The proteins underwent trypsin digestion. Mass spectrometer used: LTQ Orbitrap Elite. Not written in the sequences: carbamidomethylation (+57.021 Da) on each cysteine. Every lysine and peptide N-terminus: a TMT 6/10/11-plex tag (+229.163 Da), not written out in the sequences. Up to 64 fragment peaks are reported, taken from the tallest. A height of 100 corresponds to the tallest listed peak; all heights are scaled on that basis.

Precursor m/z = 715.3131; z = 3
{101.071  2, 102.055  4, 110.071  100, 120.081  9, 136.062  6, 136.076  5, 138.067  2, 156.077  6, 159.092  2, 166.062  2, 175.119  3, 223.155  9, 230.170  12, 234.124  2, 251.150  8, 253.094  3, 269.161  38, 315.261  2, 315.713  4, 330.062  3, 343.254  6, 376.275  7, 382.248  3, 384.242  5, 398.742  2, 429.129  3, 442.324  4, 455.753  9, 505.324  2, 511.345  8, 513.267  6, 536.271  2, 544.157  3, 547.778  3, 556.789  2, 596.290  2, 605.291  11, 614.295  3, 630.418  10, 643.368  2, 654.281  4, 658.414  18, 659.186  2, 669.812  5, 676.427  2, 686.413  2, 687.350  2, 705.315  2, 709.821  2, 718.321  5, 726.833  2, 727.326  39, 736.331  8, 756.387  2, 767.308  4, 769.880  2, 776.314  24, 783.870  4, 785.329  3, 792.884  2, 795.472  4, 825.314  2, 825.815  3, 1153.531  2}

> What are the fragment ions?
269.161 is y2 +HI | 382.248 is y3 +L | 343.254 is b1 +L | 442.324 is b2 +V | 756.387 is b4 +S(ph)F | 825.314 is b11^2+ | 251.150 is y2-18 | 511.345 is b3-98 | 658.414 is b4-98 | 795.472 is b5-98 | 455.753 is b6-98^2+ | 513.267 is b7-98^2+ | 654.281 is b9-98^2+ | 776.314 is b11-98^2+ | 315.261 is a1 | 253.094 is int(HD) | 102.055 is immonium E | 110.071 is immonium H | 120.081 is immonium F | 230.170 is intact tag | 825.815 is b11^2+ isotope

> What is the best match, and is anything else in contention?
LVS(ph)FHDDS(ph)DEDLLHI (99%)

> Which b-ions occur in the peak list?
b1, b2, b4 and b11.

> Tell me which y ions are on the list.
y2 and y3.

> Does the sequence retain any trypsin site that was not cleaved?
There are none.

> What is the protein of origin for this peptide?
Cation-independent mannose-6-phosphate receptor (Igf2r, G3V824), residues 2467 to 2481.